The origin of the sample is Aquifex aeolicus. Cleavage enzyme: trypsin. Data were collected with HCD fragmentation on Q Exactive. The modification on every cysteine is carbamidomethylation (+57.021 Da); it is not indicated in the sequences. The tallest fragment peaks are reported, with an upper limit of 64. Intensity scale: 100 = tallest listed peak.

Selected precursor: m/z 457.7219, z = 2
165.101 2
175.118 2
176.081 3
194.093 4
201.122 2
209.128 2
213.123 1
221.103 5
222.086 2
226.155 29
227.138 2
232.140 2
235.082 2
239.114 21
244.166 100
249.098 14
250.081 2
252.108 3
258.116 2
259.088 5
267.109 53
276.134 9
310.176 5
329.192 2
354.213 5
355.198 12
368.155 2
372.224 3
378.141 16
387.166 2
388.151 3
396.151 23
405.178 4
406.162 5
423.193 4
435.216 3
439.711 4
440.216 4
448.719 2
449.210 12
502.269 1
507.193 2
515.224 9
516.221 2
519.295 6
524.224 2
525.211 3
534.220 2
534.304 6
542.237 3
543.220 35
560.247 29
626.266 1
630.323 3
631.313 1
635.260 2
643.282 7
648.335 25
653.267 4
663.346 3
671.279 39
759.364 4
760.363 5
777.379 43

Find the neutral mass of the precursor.
Neutral mass: 913.429 Da; formula: (m/z − 1.00728) × 2.

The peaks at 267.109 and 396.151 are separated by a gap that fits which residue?
Difference 129.042, in line with glutamate (E) (residue mass 129.043).

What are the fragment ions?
{"y2-H2O": 226.16, "y2-NH3": 227.14, "a2": 239.11, "y2": 244.17, "b2-H2O": 249.10, "b2": 267.11, "int FQ": 276.13, "y3-H2O": 354.21, "y3-NH3": 355.20, "a3": 368.16, "y3": 372.22, "b3-H2O": 378.14, "int EFQ-H2O": 387.17, "int EEF-H2O": 388.15, "b3": 396.15, "int EFQ": 405.18, "int EEF": 406.16, "p-H2O^2+": 448.72, "p-NH3^2+": 449.21, "y4-NH3": 502.27, "a4": 515.22, "y4": 519.30, "b4-H2O": 525.21, "int EEFQ": 534.22, "b4": 543.22, "y5-H2O": 630.32, "y5-NH3": 631.31, "a5": 643.28, "y5": 648.34, "b5-H2O": 653.27, "b5": 671.28, "y6-H2O": 759.36, "y6": 777.38}

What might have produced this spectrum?
HEEFQPK
Chance of being right: 99%

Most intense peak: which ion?
That peak, m/z 244.166, is y2: the last 2 residues (PK), charge 1+.

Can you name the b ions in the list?
b2, b3, b4 and b5.

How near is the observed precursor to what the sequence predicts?
That is an error of -0.1 ppm, since the calculated m/z is 457.7220.